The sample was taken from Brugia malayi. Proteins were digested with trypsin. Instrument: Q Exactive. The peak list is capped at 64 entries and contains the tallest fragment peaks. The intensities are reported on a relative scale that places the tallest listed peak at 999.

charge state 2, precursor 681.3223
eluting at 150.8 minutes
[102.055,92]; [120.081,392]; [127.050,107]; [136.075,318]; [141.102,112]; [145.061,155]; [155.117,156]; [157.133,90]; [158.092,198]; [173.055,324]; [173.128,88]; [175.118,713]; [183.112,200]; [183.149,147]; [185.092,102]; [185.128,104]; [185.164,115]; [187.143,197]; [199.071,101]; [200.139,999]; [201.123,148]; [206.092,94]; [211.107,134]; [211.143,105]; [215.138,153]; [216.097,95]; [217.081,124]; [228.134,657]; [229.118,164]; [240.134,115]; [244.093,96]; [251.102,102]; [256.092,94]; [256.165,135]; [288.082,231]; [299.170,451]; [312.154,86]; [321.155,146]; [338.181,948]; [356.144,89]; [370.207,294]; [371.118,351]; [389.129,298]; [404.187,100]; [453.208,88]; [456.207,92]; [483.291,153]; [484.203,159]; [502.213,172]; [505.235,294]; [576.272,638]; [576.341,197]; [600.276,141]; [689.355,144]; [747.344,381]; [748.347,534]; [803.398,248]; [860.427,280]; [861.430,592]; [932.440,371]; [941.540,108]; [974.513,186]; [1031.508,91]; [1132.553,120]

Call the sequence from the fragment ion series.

Precursor m/z 681.3223, charge 2+, neutral mass 1360.630 Da.

The y-ion series, read from the C-terminus, with a start of 19.018 (water plus a proton):
y1 175.118: +156.100 = R
y2 338.181: +163.063 = Y
y3 453.208: +115.027 = D
y4 600.276: +147.068 = F
y5 747.344: +147.068 = F
y6 860.427: +113.083 = L/I
Taking the last y ion from MH+ leaves 501.21 = residues not identified by this step

b series, N-terminal end first, starting from the mass of a proton (1.007):
b2 173.055: +172.048 = a gap that may be D + G (this step gives no order)
b3 288.082: +115.027 = D
b4 389.129: +101.047 = T
b5 502.213: +113.084 = L/I

That gives [172.048 Da]DTLLFFDYR; these steps do not settle the rest. Any L could be I.

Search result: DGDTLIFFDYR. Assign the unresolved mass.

The gap of 172.048 is DG, calculated 172.048.
Whole peptide: calculated 1360.630 Da, measured 1360.630.

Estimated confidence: confident, 99%
Annotated peaks:
mz,ion
120.081,imm(F)
136.075,imm(Y)
145.061,a2
158.092,y1-17
173.055,b2
175.118,y1
288.082,b3
321.155,y2-17
338.181,y2
371.118,b4-18
389.129,b4
453.208,y3
484.203,b5-18
502.213,b5
600.276,y4
747.344,y5
860.427,y6